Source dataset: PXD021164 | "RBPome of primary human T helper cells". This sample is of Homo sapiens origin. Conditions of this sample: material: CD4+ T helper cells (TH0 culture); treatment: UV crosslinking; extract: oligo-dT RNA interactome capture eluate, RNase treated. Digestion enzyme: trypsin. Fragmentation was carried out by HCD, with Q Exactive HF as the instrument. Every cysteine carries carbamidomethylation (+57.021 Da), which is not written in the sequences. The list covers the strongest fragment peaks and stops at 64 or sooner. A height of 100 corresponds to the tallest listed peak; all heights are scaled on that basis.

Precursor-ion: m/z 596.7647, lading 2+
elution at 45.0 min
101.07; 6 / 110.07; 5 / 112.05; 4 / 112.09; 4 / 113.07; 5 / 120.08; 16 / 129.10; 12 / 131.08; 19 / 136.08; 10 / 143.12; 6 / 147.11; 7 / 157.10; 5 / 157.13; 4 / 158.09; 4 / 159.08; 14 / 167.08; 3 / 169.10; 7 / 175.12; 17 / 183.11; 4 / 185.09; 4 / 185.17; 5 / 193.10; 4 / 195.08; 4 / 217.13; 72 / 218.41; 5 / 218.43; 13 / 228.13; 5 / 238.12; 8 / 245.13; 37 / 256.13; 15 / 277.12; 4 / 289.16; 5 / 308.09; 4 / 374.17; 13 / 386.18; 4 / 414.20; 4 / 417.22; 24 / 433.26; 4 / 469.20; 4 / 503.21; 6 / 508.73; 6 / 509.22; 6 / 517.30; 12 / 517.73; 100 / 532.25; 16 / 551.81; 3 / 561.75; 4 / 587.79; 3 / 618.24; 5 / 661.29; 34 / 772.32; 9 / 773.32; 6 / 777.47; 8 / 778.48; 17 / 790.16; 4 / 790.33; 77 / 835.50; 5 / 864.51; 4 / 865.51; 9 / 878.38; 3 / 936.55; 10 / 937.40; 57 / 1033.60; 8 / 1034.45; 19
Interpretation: ASPFEEDQNR
How sure: confident
Modifications: none
Chemical formula: C49H73N15O20
Error: -0.7 ppm
Bonds covered: 8 of 9
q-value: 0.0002
Measured neutral mass: 1191.515 Da
Order not fixed by the main ion series: A1-S2
Interpreted peaks:
- 517.73: y8^2+
- 790.33: y6
- 217.13: int(PF-CO)
- 937.40: y7
- 245.13: int(PF)
- 661.29: b6
- 417.22: y3
- 1034.45: y8
- 131.08: a2
- 175.12: y1
- 532.25: b5
- 120.08: Imm-F
- 256.13: b3
- 159.08: b2
- 374.17: int(PFE)
- 772.32: y6-H2O
- 238.12: b3-H2O
- 508.73: y8-H2O^2+
- 773.32: y6-NH3
- 101.07: Imm-Q
- 509.22: y8-NH3^2+
- 503.21: int(PFEE)
- 157.10: int(SP-CO)
- 228.13: a3
- 289.16: y2
- 618.24: int(PFEED)
- 277.12: int(FE)
- 469.20: y7^2+
- 185.09: int(SP)
- 112.09: Imm-R-NH3
- 158.09: y1-NH3
- 167.08: int(SP-H2O)